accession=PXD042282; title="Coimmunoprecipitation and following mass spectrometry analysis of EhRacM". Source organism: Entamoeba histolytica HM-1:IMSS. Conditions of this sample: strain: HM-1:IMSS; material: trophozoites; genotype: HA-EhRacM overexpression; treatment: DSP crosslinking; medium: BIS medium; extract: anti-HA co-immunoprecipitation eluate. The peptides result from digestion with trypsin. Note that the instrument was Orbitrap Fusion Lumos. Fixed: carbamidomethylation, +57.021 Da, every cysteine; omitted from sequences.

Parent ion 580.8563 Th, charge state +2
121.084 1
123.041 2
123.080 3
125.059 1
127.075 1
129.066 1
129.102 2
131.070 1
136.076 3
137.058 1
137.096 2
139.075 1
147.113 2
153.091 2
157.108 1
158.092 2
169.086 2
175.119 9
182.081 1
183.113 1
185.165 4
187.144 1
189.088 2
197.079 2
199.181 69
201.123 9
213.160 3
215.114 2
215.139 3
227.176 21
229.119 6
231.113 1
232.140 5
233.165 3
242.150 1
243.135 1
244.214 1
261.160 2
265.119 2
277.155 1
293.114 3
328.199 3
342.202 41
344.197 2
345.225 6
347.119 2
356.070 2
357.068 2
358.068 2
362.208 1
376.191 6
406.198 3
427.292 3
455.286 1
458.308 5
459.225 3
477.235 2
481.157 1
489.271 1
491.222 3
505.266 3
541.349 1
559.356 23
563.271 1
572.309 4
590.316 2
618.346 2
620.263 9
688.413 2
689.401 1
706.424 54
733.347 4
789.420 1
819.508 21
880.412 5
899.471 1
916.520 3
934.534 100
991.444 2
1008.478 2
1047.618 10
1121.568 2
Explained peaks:
175.119 y_1 +R
232.140 y_2 +G
345.225 y_3 +L
458.308 y_4 +L
559.356 y_5 +T
706.424 y_6 +F
819.508 y_7 +I
934.534 y_8 +D
1047.618 y_9 +I
227.176 b_2 +LI
342.202 b_3 +D
455.286 b_4 +I
157.108 y_1-H2O
158.092 y_1-NH3
215.114 y_2-NH3
328.199 y_3-NH3
541.349 y_5-H2O
688.413 y_6-H2O
689.401 y_6-NH3
916.520 y_8-H2O
199.181 a_2
427.292 a_4
187.144 int TL-CO
201.123 int ID-CO
215.139 int TL
229.119 int ID
233.165 int IF-CO
261.160 int IF
344.197 int IFT-H2O
362.208 int IFT
477.235 int DIFT
489.271 int IDIF
Rank 1: LIDIFTLLGR 0.99
Molecular formula: C55H93N13O14 | Precursor mass error: +1.3 ppm | Bond coverage: 9 of 9 | From protein: HEAT repeat domain containing protein (EHI_097470, C4M930) | Location: 782-791 | Species: Entamoeba histolytica | Neutral mass: 1159.698 Da